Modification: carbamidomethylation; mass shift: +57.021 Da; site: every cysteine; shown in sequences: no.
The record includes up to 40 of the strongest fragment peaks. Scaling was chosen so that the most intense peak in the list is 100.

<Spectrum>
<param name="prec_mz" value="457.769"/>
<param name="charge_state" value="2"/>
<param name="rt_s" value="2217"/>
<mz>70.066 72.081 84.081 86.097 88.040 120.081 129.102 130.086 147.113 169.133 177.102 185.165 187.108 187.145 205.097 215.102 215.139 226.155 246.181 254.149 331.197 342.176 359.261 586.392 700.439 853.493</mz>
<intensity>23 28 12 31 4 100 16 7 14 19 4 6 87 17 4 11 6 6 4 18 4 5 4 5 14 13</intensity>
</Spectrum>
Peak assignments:
187.108	a2
86.097	L/I immonium
72.081	V immonium
129.102	y1-H2O
700.439	y7
147.113	y1
84.081	K-NH3 immonium
215.102	b2
130.086	y1-NH3
342.176	internal-VNAG
586.392	y6
246.181	y2
88.040	a1
Potential peptides:
* DVNAGVLVK (prob. 99%)
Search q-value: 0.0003
Measured neutral mass: 913.523 Da

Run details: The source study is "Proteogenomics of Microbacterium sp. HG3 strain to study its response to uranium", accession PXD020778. Biological source: Microbacterium sp. Digested with trypsin. Mass spectrometer used: Q Exactive HF.